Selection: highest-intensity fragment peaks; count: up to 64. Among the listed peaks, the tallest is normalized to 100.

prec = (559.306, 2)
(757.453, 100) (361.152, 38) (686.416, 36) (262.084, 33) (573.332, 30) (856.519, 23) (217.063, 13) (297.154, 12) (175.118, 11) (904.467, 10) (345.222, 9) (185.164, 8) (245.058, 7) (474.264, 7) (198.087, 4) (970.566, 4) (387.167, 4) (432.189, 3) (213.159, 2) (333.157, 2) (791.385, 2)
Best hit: M[Oxidation]NVAIVEAVR
Confidence in the match: 0.99
Modifications: oxidation on M1
Molecular formula: C47H84N14O15S
Calculated mass: 1116.5961 Da
Share of listed intensity explained: 92%
Bond coverage: 8 of 9
Precursor neutral mass: 1116.597 Da
Cleavage: one end was not made by the enzyme
Residues the ladder does not order: A8-V9
Fragment assignments:
175.118	y(1) +R
345.222	y(3) +AV
474.264	y(4) +E
573.332	y(5) +V
686.416	y(6) +I
757.453	y(7) +A
856.519	y(8) +V
970.566	y(9) +N
262.084	b(2) +M[Oxidation]N
361.152	b(3) +V
432.189	b(4) +A
198.087	b(2)-CH4SO
245.058	b(2)-NH3
297.154	b(3)-CH4SO
333.157	a(3)
185.164	internal IV-CO
213.159	internal IV

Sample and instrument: Recorded for this sample: organism: Homo sapiens; material: dental calculus (archaeological); extract: SP3 protein extraction, trypsin digest. The peptides come from proteins digested with trypsin. The peptides were measured on Q Exactive.